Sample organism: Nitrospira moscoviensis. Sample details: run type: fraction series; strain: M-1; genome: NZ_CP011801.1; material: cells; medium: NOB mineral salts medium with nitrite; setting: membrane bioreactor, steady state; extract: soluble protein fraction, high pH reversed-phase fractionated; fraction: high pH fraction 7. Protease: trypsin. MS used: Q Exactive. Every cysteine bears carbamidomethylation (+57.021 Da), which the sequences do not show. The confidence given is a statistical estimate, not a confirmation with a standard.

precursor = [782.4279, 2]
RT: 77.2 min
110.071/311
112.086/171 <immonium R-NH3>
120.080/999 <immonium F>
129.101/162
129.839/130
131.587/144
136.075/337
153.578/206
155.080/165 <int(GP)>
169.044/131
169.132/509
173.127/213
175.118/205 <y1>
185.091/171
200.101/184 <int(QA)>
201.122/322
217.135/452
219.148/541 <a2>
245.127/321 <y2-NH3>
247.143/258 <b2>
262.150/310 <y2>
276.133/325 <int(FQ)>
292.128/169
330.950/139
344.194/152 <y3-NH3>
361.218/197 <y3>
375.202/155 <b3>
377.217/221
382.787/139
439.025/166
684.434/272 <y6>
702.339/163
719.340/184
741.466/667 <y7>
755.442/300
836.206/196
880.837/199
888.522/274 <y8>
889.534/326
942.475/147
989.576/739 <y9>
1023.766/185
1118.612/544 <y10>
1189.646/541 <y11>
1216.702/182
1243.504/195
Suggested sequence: VFQAETFGPILVSR
Chance of being right: 99%
Modifications: none
Molecular formula: C73H114N18O20
Precursor mass error: -2.8 ppm
Intensity explained: 54%
Bond coverage: 10 of 13
Organism: Nitrospira moscoviensis
Measured neutral mass: 1562.841 Da